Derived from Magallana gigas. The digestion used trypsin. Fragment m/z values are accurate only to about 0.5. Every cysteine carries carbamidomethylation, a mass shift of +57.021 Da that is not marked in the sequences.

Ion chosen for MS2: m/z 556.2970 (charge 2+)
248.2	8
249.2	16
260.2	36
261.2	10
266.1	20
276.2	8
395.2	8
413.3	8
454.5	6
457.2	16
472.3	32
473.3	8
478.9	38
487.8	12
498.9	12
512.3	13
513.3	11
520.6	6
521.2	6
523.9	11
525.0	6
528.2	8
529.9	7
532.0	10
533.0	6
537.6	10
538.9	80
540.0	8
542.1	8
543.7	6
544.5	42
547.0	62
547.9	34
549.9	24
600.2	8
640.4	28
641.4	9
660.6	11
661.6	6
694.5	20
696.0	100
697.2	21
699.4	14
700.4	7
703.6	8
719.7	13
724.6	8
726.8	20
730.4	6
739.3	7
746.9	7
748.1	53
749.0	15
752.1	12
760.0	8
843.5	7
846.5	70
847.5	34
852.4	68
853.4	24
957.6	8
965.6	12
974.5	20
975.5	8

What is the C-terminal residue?
Lysine (K)

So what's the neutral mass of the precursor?
Using (m/z − 1.00728) × 2, the mass is 1110.579 Da.

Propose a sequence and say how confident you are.
HQFVQPDLK
P(correct): 0.99

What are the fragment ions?
260.2 = y_2 | 472.3 = y_4 | 699.4 = y_6 | 846.5 = y_7 | 974.5 = y_8 | 487.8 = y_8++ | 266.1 = b_2 | 413.3 = b_3 | 512.3 = b_4 | 640.4 = b_5 | 852.4 = b_7 | 965.6 = b_8 | 957.6 = y_8-NH3 | 248.2 = b_2-H2O | 249.2 = b_2-NH3 | 395.2 = b_3-H2O | 547.0 = prec-H2O++ | 473.3 = y_4 isotope | 641.4 = b_5 isotope | 700.4 = y_6 isotope | 847.5 = y_7 isotope | 853.4 = b_7 isotope | 975.5 = y_8 isotope